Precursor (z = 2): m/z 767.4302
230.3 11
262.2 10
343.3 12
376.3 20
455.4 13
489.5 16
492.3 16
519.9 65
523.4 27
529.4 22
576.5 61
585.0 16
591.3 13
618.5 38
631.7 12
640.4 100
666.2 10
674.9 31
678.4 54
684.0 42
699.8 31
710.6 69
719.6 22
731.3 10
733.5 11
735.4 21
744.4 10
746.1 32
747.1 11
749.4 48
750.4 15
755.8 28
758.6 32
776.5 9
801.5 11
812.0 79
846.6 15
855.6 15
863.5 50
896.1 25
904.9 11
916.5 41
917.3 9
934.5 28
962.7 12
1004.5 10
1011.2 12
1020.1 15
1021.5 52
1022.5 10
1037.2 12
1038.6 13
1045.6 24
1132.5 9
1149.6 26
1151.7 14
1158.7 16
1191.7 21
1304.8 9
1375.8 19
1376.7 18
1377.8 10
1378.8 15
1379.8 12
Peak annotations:
b1 343.3
y1 376.3
y2 489.5
y3 618.5
y4 733.5
precursor-H2O++ 758.6
b6 801.5
b7 916.5
b7 isotope 917.3
b8 1045.6
b9 1158.7
y9 1191.7
Best hit: (tmt)-LGGSQEDQ(deam)IK(tmt)
Assignment confidence: 0.65
Lower-ranked matches: nothing close
Precursor neutral mass: 1532.846 Da

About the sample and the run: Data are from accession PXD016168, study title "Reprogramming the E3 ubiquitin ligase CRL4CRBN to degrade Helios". The sample was obtained from Homo sapiens. The sample: run type: fraction series; strain: Jurkat; material: cells; health: T-cell acute lymphoblastic leukemia cell line; time: 4 hours; tmt channels: vehicle (DMSO) x3, ALV1 1 µM, ALV2 1 µM; fraction: 22. The protease here was trypsin. MS2 spectra: CID, acquired on Orbitrap Fusion Lumos. MS2 resolution: low (0.5 m/z tolerance).